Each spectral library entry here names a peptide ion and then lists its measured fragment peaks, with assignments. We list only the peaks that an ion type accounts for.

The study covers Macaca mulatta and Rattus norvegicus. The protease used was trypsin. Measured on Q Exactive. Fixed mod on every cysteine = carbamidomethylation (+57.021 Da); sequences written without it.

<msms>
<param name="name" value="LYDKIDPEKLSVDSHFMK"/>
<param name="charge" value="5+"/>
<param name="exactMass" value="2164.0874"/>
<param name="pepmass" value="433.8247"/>
<mz_values>249.160 278.152 281.642 325.159 355.194 357.210 372.167 425.217 472.238 562.278 596.310 649.310 764.340 863.406 950.434 1063.517</mz_values>
<intensity_values>908 442 152 723 345 433 283 500 747 296 156 499 1000 378 701 275</intensity_values>
<ion>"a2" "y2" "y4(2+)" "y5(2+)" "int(PEK)" "int(DKI)" "int(SHF)" "y3" "int(DKID)" "y4" "y10(2+)" "y5" "y6" "y7" "y8" "y9"</ion>
</msms>
How sure: confident

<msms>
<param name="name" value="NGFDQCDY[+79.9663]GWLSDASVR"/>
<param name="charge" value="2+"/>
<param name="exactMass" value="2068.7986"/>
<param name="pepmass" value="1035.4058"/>
<mz_values>159.091 175.118 244.089 263.100 274.186 302.112 320.122 361.217 417.135 432.253 434.164 547.278 634.310 747.394 933.471 972.479 990.492</mz_values>
<intensity_values>43 246 104 77 67 36 114 154 96 567 40 202 710 798 339 37 1000</intensity_values>
<ion>"Imm-W" "y1" "int(DQ)" "int(FD)" "y2" "b3-NH3" "int(GFD)" "y3" "b4-NH3" "y4" "b4" "y5" "y6" "y7" "y8" "y9-H2O" "y9"</ion>
</msms>
How sure: confident

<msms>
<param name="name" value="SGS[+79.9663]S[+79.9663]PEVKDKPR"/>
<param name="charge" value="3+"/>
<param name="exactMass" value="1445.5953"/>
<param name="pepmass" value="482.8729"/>
<mz_values>117.066 145.061 175.119 272.171 322.197 371.731 400.266 450.215 484.779 515.292 519.291 625.377 631.299 643.387 742.456</mz_values>
<intensity_values>300 401 450 439 160 355 482 198 1000 717 429 206 173 395 210</intensity_values>
<ion>"a2" "b2" "y1" "y2" "y5(2+)" "y6(2+)" "y3" "p-H3PO4(3+)" "y8(2+)" "y4" "y9-H3PO4(2+)" "y5-H2O" "y11-H3PO4(2+)" "y5" "y6"</ion>
</msms>
How sure: fairly confident

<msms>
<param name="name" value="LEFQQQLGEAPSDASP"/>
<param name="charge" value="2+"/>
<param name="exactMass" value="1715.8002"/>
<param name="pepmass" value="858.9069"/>
<mz_values>120.081 159.077 185.092 203.103 215.139 240.098 243.134 257.124 258.107 276.133 282.109 300.119 371.155 404.194 458.187 518.262 555.242 573.249 626.275 644.285 756.363 757.355 773.323 774.379 870.437 887.462 944.480 1073.516 1126.547 1127.548 1144.567</mz_values>
<intensity_values>334 123 248 779 137 139 304 233 125 292 323 1000 784 200 749 145 162 408 151 321 136 156 146 378 125 325 135 197 144 153 277</intensity_values>
<ion>"Imm-F" "int(AS)" "y2-H2O" "y2" "a2" "int(GEA-H2O)" "b2" "int(QQ)" "int(GEA)" "int(FQ)" "int(PSD-H2O)" "int(PSD)" "y4-H2O" "int(FQQ)" "y5-H2O" "b4" "y6-H2O" "y6" "y7-H2O" "y7" "b6-H2O" "b6-NH3" "y8" "b6" "b7-NH3" "b7" "b8" "b9" "b10-H2O" "b10-NH3" "b10"</ion>
</msms>
How sure: confident